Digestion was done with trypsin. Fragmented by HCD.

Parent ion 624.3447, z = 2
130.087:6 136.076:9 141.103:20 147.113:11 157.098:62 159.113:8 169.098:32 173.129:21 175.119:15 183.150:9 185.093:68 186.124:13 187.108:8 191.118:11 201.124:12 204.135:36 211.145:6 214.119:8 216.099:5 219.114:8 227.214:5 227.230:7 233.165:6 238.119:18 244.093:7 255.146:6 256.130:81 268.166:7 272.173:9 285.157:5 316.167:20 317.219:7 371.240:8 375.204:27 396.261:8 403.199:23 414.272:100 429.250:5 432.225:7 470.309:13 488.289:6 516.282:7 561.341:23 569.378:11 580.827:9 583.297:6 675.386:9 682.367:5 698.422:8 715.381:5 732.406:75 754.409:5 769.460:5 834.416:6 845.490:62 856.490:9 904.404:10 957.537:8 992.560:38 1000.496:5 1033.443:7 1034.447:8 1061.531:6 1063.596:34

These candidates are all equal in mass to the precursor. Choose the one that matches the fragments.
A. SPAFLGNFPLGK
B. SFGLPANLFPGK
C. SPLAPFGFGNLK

Option A.

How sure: near certain, 99%
Peak identities:
130.087	y1-NH3
141.103	int. PA-CO
147.113	y1
157.098	a2
169.098	int. PA
183.150	int. PL-CO
185.093	b2
186.124	y2-H2O
187.108	y2-NH3
191.118	int. AF-CO
204.135	y2
211.145	int. PL
219.114	int. AF
238.119	b3-H2O
256.130	b3
268.166	int. PLG
285.157	int. LGN
316.167	int. PAF
317.219	y3
375.204	a4
396.261	y4-H2O
403.199	b4
414.272	y4
429.250	int. PAFL
432.225	int. FLGN
488.289	a5
516.282	b5
561.341	y5
580.827	y11++
675.386	y6
715.381	y7-NH3
732.406	y7
834.416	b8
845.490	y8
992.560	y9
1063.596	y10